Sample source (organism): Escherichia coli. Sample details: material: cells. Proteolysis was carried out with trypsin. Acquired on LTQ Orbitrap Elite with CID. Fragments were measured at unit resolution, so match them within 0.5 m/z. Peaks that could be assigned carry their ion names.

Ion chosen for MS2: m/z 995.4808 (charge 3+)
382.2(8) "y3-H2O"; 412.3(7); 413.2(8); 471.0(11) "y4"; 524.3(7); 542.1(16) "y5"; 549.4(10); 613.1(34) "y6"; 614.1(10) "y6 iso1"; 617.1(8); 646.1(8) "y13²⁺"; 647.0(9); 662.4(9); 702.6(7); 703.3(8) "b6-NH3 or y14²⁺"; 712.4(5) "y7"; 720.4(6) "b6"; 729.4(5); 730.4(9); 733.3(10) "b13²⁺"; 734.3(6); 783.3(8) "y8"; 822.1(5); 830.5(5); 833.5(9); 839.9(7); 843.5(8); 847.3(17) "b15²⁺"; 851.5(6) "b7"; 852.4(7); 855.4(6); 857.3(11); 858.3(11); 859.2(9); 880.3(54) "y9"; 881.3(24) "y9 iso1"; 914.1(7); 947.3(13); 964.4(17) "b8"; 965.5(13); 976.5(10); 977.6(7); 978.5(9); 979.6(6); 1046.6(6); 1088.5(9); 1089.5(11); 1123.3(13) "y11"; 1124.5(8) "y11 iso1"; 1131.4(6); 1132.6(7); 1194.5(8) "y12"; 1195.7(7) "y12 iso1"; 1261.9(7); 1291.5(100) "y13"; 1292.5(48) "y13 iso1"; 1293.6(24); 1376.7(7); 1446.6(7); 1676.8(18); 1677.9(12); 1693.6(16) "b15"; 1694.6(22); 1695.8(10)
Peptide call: QILDHIMLGDNNTDLPAENPAVAAAEDH (secure, 99%)
Calculated mass: 2983.3982 Da | Mass error: +7.5 ppm | From protein: Peptidoglycan D,D-transpeptidase MrdA (mrdA, P0AD67) | Taxon: Escherichia coli | Observed mass: 2983.421 Da | Stretches of unproven order: Q1-I6, G9-T13, D14-L15, E18-N19, A25-H28